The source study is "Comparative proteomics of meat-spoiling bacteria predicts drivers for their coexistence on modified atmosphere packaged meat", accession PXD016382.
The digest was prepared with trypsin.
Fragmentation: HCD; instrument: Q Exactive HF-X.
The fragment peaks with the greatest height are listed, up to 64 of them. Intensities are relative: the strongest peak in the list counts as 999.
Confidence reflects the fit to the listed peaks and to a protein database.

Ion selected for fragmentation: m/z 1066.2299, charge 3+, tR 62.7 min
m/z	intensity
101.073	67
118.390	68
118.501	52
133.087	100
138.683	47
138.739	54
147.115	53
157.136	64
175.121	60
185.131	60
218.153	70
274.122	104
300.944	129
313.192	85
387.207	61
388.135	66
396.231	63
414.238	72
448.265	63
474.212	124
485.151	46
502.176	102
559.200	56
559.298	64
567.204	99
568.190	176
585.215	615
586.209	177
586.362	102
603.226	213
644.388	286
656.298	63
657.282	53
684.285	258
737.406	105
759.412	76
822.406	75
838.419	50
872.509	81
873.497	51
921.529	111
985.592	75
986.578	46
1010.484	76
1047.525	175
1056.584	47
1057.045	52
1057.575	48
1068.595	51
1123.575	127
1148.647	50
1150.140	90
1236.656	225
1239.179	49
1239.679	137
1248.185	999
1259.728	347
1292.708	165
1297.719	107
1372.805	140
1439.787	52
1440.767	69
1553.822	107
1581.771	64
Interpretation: (+27.99)-MNNNTVPVYNLNDGHILPQIALGTYQIR
Confidence: 0.40
Observed mass: 3195.668 Da
Fragment ions:
101.073	67	immonium Q
118.390	68	?
118.501	52	?
133.087	100	?
138.683	47	?
138.739	54	?
147.115	53	?
157.136	64	IA-CO internal
175.121	60	y_1
185.131	60	IA internal
218.153	70	?
274.122	104	?
300.944	129	?
313.192	85	QIA internal
387.207	61	?
388.135	66	b_3
396.231	63	?
414.238	72	?
448.265	63	?
474.212	124	?
485.151	46	b_4-NH3
502.176	102	b_4
559.200	56	?
559.298	64	?
567.204	99	?
568.190	176	?
585.215	615	b_5-H2O
586.209	177	b_5-NH3
586.362	102	?
603.226	213	b_5
644.388	286	?
656.298	63	?
657.282	53	?
684.285	258	b_6-H2O
737.406	105	y_6
759.412	76	?
822.406	75	?
838.419	50	?
872.509	81	?
873.497	51	?
921.529	111	y_8
985.592	75	?
986.578	46	?
1010.484	76	?
1047.525	175	?
1056.584	47	?
1057.045	52	?
1057.575	48	?
1068.595	51	y_19²⁺
1123.575	127	?
1148.647	50	?
1150.140	90	y_20²⁺
1236.656	225	?
1239.179	49	y_22-H2O²⁺
1239.679	137	y_22-NH3²⁺
1248.185	999	y_22²⁺
1259.728	347	y_11
1292.708	165	?
1297.719	107	y_23²⁺
1372.805	140	y_12
1439.787	52	?
1440.767	69	?
1553.822	107	?
1581.771	64	?